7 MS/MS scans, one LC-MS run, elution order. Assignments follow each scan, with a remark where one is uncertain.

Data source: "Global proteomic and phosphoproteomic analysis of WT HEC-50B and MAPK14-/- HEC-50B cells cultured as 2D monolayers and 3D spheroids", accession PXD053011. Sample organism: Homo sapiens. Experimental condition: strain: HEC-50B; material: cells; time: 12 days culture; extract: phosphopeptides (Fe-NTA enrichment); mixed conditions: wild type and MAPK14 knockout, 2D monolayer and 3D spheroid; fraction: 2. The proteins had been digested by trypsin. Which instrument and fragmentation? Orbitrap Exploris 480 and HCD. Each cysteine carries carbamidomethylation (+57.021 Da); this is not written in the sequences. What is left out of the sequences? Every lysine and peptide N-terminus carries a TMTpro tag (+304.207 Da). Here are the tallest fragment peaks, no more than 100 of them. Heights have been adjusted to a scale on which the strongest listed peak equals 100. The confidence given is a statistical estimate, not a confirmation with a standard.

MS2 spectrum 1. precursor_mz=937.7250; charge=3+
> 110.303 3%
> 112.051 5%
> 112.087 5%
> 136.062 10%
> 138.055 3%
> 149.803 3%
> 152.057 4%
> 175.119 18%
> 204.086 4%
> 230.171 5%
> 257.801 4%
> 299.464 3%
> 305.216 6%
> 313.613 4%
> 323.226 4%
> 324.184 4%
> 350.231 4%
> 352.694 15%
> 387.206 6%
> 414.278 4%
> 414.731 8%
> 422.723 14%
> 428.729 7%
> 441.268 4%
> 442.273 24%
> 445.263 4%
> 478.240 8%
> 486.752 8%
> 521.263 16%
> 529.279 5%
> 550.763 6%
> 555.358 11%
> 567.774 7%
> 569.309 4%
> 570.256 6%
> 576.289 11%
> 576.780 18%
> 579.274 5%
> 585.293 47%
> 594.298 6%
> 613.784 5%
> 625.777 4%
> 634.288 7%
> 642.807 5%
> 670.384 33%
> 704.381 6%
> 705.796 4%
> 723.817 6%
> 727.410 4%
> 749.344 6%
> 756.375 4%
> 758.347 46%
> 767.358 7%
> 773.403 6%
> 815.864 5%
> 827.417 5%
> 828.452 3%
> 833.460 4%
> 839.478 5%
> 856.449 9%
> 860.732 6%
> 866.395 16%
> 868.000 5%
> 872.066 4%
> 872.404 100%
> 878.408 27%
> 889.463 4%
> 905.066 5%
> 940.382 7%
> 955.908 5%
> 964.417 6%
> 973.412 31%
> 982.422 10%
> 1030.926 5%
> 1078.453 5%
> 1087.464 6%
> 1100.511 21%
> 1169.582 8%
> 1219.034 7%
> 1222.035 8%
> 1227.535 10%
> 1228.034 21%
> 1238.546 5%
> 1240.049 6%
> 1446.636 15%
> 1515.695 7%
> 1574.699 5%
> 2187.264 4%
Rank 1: HLDGEEDGSSDQS(ph)QAS(ph)GTTGGRR (98%)
Calculated monoisotopic mass: 2810.1466 Da; Bonds covered: 13 of 22
Peaks accounted for: 175.119 is y1; 445.263 is y4; 324.184 is y6^2; 704.381 is y7; 352.694 is y7^2; 442.273 is b1; 555.358 is b2; 670.384 is b3; 727.410 is b4; 856.449 is b5; 428.729 is b5^2; 1100.511 is b7; 550.763 is b7^2; 579.274 is b8^2; 1446.636 is b11; 723.817 is b11^2; 1574.699 is b12; 529.279 is y5-17; 773.403 is y8-98; 387.206 is y8-98^2; 422.723 is y9-98^2; 486.752 is y10-98^2; 570.256 is y11-98^2; 613.784 is b9-18^2; 414.278 is a1; 828.452 is a5; 905.066 is precursor-98^3; 112.087 is Imm-R-17; 305.216 is intact tag

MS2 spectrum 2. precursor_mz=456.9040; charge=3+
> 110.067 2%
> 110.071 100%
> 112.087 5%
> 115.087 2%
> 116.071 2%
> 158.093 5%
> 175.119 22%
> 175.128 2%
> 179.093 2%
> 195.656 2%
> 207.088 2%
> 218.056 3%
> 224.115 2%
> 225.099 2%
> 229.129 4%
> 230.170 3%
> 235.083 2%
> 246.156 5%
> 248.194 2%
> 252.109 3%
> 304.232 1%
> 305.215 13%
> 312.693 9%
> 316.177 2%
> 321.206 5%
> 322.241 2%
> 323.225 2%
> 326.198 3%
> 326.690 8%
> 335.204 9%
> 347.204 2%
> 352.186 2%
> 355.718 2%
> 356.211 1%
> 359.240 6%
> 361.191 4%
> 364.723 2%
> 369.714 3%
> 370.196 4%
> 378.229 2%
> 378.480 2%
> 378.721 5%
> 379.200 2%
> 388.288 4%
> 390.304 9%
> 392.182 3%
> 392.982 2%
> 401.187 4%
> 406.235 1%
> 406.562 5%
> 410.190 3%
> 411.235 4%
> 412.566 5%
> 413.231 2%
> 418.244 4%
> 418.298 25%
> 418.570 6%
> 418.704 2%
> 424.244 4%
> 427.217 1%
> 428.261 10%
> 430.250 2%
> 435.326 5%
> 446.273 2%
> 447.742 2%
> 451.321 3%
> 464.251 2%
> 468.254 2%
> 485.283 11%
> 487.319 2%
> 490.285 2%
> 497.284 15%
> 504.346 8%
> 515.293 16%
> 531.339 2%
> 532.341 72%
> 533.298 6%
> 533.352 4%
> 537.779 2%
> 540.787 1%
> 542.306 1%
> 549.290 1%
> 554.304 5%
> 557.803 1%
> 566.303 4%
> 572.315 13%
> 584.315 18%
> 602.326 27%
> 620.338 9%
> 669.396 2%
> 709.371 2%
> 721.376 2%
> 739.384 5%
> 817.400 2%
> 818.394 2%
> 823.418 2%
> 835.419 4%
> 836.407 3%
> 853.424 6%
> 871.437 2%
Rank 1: INHS(ph)SSLAR (65%); alternatively INHSS(ph)SLAR (30%)
These differ only in where the modification sits.
Peaks accounted for (top candidate): 175.119 is y1; 246.156 is y2; 359.240 is y3; 446.273 is y4; 418.298 is b1; 532.341 is b2; 669.396 is b3; 335.204 is b3^2; 418.704 is b4^2; 158.093 is y1-17; 229.129 is y2-17; 428.261 is y4-18; 515.293 is y5-18; 602.326 is y6-98; 739.384 is y7-98; 370.196 is y7-98^2; 853.424 is y8-98; 427.217 is y8-98^2; 326.198 is b3-18^2; 326.690 is b3-17^2; 818.394 is b4-18; 369.714 is b4-98^2; 410.190 is b4-17^2; 413.231 is b5-98^2; 390.304 is a1; 504.346 is a2; 424.244 is precursor-98^3; 224.115 is internal-NH-28; 252.109 is internal-NH; 110.071 is Imm-H; 112.087 is Imm-R-17; 305.215 is intact tag

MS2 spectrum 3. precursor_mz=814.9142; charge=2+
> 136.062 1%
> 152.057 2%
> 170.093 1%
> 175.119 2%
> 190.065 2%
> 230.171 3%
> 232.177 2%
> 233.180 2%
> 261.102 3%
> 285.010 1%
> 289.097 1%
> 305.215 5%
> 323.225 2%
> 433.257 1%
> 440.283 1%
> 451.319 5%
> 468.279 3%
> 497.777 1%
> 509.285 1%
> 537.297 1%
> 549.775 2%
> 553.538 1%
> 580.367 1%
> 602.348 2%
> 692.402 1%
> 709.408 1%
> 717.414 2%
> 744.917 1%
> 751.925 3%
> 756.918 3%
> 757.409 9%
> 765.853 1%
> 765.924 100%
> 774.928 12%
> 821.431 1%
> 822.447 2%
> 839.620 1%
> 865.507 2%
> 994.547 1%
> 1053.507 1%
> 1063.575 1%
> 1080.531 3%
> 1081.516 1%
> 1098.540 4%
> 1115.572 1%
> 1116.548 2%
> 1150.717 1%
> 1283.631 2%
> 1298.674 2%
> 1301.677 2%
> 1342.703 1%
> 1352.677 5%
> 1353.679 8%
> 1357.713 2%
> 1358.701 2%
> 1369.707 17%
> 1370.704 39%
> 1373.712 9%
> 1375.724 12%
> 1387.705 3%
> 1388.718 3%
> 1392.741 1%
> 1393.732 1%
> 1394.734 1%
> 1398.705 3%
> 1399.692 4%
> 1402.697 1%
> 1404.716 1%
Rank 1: YS(ph)EREEK (99%)
Calculated monoisotopic mass: 1627.8104 Da; Bonds covered: 6 of 6
Peaks accounted for: 451.319 is y1; 580.367 is y2; 709.408 is y3; 865.507 is y4; 433.257 is y4^2; 994.547 is y5; 497.777 is y5^2; 468.279 is b1; 1063.575 is y6-98; 537.297 is b2-98; 822.447 is b4-98; 1080.531 is b6-98; 440.283 is a1; 765.924 is precursor-98^2; 305.215 is intact tag

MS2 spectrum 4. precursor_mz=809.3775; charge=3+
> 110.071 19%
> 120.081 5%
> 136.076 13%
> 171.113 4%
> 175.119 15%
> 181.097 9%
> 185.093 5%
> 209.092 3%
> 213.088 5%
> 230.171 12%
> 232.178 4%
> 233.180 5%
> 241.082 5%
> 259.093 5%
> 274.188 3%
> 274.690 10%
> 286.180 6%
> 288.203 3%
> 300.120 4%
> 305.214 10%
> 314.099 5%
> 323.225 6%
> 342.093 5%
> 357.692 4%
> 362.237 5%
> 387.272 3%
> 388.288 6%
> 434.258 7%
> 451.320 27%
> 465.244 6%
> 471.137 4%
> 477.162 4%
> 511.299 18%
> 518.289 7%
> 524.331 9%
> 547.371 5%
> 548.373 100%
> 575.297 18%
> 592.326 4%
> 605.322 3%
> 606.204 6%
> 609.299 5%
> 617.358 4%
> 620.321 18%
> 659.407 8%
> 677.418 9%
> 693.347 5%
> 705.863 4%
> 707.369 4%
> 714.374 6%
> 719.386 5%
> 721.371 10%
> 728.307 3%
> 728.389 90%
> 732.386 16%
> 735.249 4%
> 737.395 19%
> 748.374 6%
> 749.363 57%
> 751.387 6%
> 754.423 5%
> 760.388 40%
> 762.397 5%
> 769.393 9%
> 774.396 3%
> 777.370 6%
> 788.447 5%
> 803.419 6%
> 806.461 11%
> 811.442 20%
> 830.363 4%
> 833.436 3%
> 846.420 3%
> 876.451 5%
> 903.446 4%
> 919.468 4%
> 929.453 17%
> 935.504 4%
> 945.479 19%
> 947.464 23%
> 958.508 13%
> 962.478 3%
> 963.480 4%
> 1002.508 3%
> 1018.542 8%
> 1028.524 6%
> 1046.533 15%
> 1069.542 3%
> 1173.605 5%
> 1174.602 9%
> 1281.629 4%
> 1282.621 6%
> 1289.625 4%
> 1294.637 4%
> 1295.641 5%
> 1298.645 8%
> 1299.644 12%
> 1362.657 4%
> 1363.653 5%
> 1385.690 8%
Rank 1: EGEEPTVYS(ph)DEEEPK (90%); alternatively EGEEPTVY(ph)SDEEEPK (10%)
These differ only in where the modification sits.
Calculated monoisotopic mass: 2425.1071 Da; Bonds covered: 11 of 14
Peaks accounted for (top candidate): 451.320 is y1; 548.373 is y2; 274.690 is y2^2; 677.418 is y3; 806.461 is y4; 935.504 is y5; 434.258 is b1; 620.321 is b3; 749.363 is b4; 846.420 is b5; 947.464 is b6; 1046.533 is b7; 659.407 is y3-18; 788.447 is y4-18; 1282.621 is y8-98; 929.453 is b6-18; 1028.524 is b7-18; 592.326 is a3; 721.371 is a4; 919.468 is a6; 1018.542 is a7; 136.076 is Imm-Y; 305.214 is intact tag

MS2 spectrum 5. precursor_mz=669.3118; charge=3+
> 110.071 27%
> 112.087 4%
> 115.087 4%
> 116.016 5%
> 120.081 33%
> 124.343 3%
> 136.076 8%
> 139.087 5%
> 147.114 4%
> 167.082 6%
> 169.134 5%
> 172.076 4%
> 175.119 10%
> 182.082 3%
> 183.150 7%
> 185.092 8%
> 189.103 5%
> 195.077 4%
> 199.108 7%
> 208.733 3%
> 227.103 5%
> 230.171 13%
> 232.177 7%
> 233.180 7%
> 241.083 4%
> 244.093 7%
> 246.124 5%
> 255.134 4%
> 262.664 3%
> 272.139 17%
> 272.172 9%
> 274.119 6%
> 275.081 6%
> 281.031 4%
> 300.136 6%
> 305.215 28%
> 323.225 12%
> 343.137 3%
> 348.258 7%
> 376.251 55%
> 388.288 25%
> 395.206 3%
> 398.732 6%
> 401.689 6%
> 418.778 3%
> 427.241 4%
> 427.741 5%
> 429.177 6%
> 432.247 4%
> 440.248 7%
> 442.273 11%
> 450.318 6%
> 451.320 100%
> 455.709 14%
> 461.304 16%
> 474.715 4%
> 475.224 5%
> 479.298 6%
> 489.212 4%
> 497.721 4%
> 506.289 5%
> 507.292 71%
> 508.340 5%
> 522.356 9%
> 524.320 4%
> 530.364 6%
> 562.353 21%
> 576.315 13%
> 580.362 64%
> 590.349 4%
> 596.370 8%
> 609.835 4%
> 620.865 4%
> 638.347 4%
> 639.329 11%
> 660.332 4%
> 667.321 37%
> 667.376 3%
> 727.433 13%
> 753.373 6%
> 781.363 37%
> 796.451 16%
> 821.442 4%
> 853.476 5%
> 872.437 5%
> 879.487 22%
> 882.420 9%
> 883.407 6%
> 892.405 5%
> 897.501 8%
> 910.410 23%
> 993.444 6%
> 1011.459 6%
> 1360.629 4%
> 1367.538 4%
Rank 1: AMCNETTS(ph)FEK (98%)
Calculated monoisotopic mass: 2004.9183 Da; Bonds covered: 9 of 10
Peaks accounted for: 451.320 is y1; 580.362 is y2; 727.433 is y3; 376.251 is b1; 507.292 is b2; 667.321 is b3; 781.363 is b4; 910.410 is b5; 1011.459 is b6; 562.353 is y2-18; 796.451 is y4-98; 398.732 is y4-98^2; 897.501 is y5-98; 892.405 is b5-18; 993.444 is b6-18; 348.258 is a1; 479.298 is a2; 639.329 is a3; 753.373 is a4; 244.093 is internal-NE; 275.081 is internal-CN; 120.081 is Imm-F; 305.215 is intact tag

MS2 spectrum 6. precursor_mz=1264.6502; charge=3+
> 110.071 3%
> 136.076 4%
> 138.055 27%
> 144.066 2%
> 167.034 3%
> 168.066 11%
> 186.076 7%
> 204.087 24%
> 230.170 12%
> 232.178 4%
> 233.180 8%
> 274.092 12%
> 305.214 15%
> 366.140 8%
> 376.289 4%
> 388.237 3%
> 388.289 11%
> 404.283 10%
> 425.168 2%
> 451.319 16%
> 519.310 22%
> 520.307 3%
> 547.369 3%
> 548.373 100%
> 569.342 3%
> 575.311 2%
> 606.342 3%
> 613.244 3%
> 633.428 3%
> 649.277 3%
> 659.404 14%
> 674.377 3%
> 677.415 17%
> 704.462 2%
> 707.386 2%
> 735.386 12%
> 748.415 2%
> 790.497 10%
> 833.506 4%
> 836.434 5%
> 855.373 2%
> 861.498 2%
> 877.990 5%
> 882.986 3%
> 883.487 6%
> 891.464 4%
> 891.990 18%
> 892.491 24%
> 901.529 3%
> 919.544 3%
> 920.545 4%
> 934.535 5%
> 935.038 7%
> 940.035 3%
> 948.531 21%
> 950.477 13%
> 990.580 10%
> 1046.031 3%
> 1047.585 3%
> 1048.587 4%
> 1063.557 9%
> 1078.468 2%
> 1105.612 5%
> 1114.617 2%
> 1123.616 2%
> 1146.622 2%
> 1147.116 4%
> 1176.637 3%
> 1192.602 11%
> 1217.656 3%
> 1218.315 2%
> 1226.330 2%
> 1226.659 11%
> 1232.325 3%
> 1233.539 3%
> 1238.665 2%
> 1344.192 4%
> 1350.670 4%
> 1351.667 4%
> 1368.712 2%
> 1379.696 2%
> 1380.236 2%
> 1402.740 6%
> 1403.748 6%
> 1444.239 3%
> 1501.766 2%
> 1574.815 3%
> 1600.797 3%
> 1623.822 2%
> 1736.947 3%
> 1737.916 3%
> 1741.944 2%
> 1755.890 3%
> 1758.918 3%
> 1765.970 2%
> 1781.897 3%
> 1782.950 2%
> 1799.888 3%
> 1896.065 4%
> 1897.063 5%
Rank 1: VDSETNIEASKLPTS(ph)EPEADAEIEPK (90%); alternatively VDSETNIEASKLPT(ph)SEPEADAEIEPK (10%)
These differ only in where the modification sits.
Calculated monoisotopic mass: 3790.9223 Da; Bonds covered: 21 of 25
Peaks accounted for (top candidate): 451.319 is y1; 548.373 is y2; 677.415 is y3; 790.497 is y4; 919.544 is y5; 990.580 is y6; 1105.612 is y7; 1176.637 is y8; 1402.740 is y10; 404.283 is b1; 519.310 is b2; 606.342 is b3; 735.386 is b4; 836.434 is b5; 950.477 is b6; 1063.557 is b7; 1192.602 is b8; 1350.670 is b10; 891.990 is b11^2; 1896.065 is b12; 948.531 is b12^2; 1047.585 is b14^2; 659.404 is y3-18; 901.529 is y5-18; 1600.797 is y12-98; 882.986 is b11-18^2; 883.487 is b11-17^2; 1146.622 is b16-98^2; 376.289 is a1; 707.386 is a4; 613.244 is internal-PEADAE; 633.428 is internal-SKL; 704.462 is internal-ASKL; 305.214 is intact tag; 892.491 is b11^2 13C; 920.545 is y5 13C; 1147.116 is b16-98^2 13C; 1351.667 is b10 13C; 1403.748 is y10 13C; 1897.063 is b12 13C

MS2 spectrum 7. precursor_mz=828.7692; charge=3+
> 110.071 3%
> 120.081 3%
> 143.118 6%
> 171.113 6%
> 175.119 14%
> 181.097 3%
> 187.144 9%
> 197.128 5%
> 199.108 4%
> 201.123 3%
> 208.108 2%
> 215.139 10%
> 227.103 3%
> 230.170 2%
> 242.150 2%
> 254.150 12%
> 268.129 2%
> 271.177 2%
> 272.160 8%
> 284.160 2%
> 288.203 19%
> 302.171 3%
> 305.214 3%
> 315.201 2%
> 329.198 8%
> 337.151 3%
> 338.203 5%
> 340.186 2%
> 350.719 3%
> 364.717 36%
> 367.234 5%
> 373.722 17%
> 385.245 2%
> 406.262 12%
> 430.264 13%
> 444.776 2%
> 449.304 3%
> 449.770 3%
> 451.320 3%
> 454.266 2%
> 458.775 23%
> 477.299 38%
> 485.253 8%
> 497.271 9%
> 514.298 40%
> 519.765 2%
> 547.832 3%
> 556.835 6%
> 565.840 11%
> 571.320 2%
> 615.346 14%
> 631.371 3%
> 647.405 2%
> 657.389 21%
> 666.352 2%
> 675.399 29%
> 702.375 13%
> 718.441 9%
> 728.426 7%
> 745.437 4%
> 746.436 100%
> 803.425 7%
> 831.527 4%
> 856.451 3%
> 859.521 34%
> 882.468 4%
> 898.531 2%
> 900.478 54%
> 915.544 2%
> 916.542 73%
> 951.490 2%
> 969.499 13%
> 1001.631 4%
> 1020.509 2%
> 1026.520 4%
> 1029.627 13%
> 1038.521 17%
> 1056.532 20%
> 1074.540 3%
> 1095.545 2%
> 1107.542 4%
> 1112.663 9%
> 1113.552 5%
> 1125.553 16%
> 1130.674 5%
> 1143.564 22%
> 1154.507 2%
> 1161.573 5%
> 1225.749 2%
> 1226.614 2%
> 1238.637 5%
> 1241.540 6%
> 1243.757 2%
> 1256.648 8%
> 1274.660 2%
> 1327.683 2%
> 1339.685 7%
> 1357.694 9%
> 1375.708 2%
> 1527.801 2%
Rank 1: TAPTALGITLSSS(ph)PTSTPELR (99%)
Calculated monoisotopic mass: 2483.2845 Da; Bonds covered: 17 of 20
Peaks accounted for: 175.119 is y1; 288.203 is y2; 514.298 is y4; 615.346 is y5; 702.375 is y6; 803.425 is y7; 900.478 is y8; 1154.507 is y10; 1241.540 is y11; 406.262 is b1; 477.299 is b2; 675.399 is b4; 746.436 is b5; 859.521 is b6; 916.542 is b7; 1029.627 is b8; 1130.674 is b9; 1243.757 is b10; 271.177 is y2-17; 497.271 is y4-17; 882.468 is y8-18; 969.499 is y9-98; 485.253 is y9-98^2; 1056.532 is y10-98; 1143.564 is y11-98; 1256.648 is y12-98; 1357.694 is y13-98; 1527.801 is y15-98; 657.389 is b4-18; 728.426 is b5-18; 898.531 is b7-18; 1112.663 is b9-18; 1225.749 is b10-18; 449.304 is a2; 647.405 is a4; 718.441 is a5; 831.527 is a6; 1001.631 is a8; 143.118 is internal-LG-28; 171.113 is internal-LG; 181.097 is internal-PT-18; 187.144 is internal-IT-28; 197.128 is internal-IT-18; 199.108 is internal-PT; 201.123 is internal-LS; 215.139 is internal-IT; 227.103 is internal-PE; 242.150 is internal-ALG; 254.150 is internal-GIT-18; 272.160 is internal-GIT; 284.160 is internal-TLS-18; 302.171 is internal-TLS; 340.186 is internal-PEL; 385.245 is internal-LGIT; 305.214 is intact tag